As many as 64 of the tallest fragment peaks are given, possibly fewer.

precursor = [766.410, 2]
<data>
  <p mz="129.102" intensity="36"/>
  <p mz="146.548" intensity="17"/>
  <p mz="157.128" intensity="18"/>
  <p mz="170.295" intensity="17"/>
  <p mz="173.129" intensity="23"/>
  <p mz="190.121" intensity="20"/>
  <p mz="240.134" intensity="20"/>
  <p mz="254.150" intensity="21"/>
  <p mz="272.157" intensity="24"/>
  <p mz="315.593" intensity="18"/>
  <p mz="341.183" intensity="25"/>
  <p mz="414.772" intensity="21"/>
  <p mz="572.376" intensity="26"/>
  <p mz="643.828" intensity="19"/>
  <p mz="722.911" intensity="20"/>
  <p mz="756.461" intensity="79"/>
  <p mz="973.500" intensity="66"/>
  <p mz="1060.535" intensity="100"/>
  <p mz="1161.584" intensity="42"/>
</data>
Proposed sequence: IGTVTSGC[+57.0215]PSPSLKK, 90%
Chemical formula: C65H114N18O22S
Explained intensity: 64%
Bond coverage: 6 of 14
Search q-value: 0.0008
Taxon: Homo sapiens
Observed mass: 1530.805 Da
Residues the ladder does not order: I1-T3, G7-C8, P9-S10, P11-K15
Assigned peaks: 129.102: y1-H2O+ | 254.150: b3-H2O+ | 272.157: b3+ | 572.376: y5+ | 756.461: y7+ | 973.500: y9+ | 1060.535: y10+ | 1161.584: y11+

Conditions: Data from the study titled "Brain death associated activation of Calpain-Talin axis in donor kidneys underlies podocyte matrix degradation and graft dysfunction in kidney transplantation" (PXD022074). Material from Homo sapiens was analysed. Conditions of this sample: run type: fraction series; material: kidney cortex biopsy, pooled; fraction: gel slice 16. The proteins underwent trypsin digestion. The mass spectrometer was Q Exactive HF.